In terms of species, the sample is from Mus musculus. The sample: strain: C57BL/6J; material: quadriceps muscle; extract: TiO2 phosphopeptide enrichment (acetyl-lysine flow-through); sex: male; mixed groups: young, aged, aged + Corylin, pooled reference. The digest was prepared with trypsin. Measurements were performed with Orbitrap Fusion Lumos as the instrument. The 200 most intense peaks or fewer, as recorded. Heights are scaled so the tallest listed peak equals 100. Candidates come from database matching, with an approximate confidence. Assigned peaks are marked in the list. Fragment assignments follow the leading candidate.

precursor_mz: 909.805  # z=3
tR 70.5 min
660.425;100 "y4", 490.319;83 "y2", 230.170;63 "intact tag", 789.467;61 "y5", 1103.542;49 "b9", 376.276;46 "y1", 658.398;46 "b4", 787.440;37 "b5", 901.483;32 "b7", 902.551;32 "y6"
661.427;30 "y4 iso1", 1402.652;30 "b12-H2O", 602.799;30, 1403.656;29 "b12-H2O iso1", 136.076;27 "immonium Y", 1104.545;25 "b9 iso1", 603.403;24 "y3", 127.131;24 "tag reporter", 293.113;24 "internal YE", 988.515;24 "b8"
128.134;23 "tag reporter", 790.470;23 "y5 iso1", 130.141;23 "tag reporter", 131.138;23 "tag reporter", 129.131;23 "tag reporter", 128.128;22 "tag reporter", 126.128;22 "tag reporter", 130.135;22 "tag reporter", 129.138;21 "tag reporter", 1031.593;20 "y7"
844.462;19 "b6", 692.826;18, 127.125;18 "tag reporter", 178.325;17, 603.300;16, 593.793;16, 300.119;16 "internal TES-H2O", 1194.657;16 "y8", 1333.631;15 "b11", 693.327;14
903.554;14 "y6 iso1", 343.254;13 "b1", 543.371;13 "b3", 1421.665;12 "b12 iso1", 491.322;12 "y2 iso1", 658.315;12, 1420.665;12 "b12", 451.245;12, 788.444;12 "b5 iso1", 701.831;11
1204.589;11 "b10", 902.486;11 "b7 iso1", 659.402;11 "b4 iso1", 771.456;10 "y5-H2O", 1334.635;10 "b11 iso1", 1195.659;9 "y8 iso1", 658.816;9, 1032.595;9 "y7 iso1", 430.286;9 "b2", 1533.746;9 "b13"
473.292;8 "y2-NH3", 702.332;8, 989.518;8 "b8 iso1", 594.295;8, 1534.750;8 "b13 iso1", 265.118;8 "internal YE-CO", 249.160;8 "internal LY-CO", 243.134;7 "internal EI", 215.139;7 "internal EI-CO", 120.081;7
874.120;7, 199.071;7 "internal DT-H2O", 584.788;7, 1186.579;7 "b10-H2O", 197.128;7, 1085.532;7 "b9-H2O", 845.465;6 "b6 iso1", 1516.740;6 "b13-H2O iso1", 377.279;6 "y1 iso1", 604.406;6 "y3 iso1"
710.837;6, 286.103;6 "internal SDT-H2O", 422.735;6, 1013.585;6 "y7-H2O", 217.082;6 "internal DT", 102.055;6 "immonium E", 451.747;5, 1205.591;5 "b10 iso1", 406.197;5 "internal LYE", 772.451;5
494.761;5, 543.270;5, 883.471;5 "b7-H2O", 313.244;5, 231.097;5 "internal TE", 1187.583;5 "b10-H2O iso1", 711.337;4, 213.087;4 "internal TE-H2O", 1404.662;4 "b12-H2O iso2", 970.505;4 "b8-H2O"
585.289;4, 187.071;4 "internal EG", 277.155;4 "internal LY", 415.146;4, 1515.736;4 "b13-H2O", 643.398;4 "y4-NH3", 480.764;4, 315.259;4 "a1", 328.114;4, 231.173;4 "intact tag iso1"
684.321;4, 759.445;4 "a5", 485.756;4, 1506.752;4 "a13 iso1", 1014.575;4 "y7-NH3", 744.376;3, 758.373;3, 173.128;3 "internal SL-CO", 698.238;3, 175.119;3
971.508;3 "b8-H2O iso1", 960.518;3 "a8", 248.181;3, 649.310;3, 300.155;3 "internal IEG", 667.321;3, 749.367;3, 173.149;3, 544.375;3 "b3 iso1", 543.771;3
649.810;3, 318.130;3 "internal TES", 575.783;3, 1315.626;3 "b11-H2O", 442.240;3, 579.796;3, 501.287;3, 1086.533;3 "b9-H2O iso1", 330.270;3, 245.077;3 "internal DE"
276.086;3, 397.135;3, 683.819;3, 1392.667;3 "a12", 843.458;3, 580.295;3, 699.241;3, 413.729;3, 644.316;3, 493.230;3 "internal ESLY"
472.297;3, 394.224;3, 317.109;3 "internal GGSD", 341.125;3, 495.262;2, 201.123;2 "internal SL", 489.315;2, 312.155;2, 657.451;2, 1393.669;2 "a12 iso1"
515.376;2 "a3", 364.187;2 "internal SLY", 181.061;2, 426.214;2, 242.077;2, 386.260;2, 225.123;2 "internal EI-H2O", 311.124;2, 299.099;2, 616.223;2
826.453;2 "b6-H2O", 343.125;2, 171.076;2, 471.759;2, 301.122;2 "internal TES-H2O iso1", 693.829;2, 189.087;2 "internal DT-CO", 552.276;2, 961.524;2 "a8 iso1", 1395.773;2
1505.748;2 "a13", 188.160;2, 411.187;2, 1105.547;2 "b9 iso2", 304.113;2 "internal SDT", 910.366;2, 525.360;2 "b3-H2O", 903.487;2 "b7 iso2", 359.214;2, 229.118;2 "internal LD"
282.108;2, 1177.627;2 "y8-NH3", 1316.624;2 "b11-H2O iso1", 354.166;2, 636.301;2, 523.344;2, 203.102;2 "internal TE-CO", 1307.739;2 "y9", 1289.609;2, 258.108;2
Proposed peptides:
  [TMT6plex]-LSLDEGGSDTESLYEIEGLNK[TMT6plex] (confidence 99%)
PTMs: a TMT 6/10/11-plex tag on the N-terminus and a TMT 6/10/11-plex tag on K21
Elemental formula: C112[13C]8H193N25[15N]2O44
Share of listed intensity explained: 79%
Cleavages seen: 20 of 20
Order not fixed by the main ion series: none